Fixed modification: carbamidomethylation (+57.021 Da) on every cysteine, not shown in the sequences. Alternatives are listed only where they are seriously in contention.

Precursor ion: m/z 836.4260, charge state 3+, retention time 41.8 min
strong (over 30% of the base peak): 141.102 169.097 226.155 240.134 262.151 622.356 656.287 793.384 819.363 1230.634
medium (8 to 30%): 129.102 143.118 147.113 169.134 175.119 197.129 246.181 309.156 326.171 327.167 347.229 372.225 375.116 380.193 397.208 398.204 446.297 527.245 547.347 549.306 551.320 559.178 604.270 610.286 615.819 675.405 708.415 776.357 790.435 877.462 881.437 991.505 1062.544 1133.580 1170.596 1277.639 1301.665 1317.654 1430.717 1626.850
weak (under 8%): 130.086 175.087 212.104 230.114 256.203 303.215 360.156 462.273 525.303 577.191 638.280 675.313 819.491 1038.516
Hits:
- PAASAEEPKPVEAPAANSDQTVTVK, confident, 99%
PTMs: none; Chemical formula: C107H175N29O40; Calculated monoisotopic mass: 2506.2551 Da; Mass error: +0.4 ppm; Backbone bonds with an ion: 21 of 24; Protein: Brain acid soluble protein 1 (BASP1, P80723); Measured neutral mass: 2506.256 Da
Fragment ions: 129.102: y1-18; 130.086: y1-17; 141.102: a2; 147.113: y1; 169.097: b2; 169.134: int PV-28; 197.129: int PV; 212.104: int QT-18; 226.155: int PK; 230.114: int QT; 240.134: b3; 246.181: y2; 309.156: b4-18; 326.171: int PVE; 327.167: b4; 347.229: y3; 380.193: b5-18; 397.208: int PVEA; 398.204: b5; 446.297: y4; 527.245: b6; 547.347: y5; 551.320: int PKPVE; 615.819: y12^2; 622.356: int PKPVEA; 638.280: b7-18; 656.287: b7; 675.405: y6; 790.435: y7; 877.462: y8; 881.437: b9; 991.505: y9; 1062.544: y10; 1133.580: y11; 1230.634: y12; 1277.639: b13; 1301.665: y13; 1430.717: y14

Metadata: The sample was taken from Homo sapiens. Recorded for this sample: clinical group: histologically normal; time: fetal; material: brain; extract: basic reversed-phase peptide fractionation; method: basic reversed-phase fractionation, LTQ Orbitrap Elite; fraction: 10. Fragmentation = HCD.